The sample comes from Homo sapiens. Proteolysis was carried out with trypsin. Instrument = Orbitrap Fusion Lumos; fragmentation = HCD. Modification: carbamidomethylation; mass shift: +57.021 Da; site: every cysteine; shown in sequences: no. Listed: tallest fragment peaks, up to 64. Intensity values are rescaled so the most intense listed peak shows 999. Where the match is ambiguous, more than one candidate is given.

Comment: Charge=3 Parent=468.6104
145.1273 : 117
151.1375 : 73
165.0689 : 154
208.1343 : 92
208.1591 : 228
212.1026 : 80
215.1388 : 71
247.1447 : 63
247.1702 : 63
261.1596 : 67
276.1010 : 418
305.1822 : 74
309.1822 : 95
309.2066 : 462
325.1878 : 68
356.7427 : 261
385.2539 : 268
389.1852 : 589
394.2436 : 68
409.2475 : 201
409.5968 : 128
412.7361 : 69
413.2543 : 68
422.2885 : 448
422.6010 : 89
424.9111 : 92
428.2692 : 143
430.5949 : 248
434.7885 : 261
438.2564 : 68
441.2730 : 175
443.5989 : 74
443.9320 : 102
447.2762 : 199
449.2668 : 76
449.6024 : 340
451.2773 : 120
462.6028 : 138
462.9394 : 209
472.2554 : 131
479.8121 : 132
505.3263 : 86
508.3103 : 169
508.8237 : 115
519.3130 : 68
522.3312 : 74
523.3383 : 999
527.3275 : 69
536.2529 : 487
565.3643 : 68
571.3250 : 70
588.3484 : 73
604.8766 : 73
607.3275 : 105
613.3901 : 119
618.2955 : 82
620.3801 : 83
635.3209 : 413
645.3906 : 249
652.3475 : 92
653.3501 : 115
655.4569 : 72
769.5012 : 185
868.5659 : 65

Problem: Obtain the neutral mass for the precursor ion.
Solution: Computed: 1402.809 Da. Method: (m/z − 1.00728) × 3.

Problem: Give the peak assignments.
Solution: {"y1": 151.1375, "y2": 208.1591, "y3": 309.2066, "y4": 422.2885, "y5": 523.3383, "y6": 655.4569, "y11++": 645.3906, "y11+++": 430.5949, "y12+++": 449.6024, "y5-H2O": 505.3263, "y11-CH4SO++": 613.3901, "precursor-CH4SO+++": 447.2762, "precursor-H2O+++": 462.6028, "precursor-NH3+++": 462.9394, "int. M[Oxidation]QI": 389.1852, "int. M[Oxidation]QIF": 536.2529}

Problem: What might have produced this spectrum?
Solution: GGM[Oxidation]QIFVK[Label:2H(4)]TLTGK[Label:2H(4)]
Confidence: near certain, 99%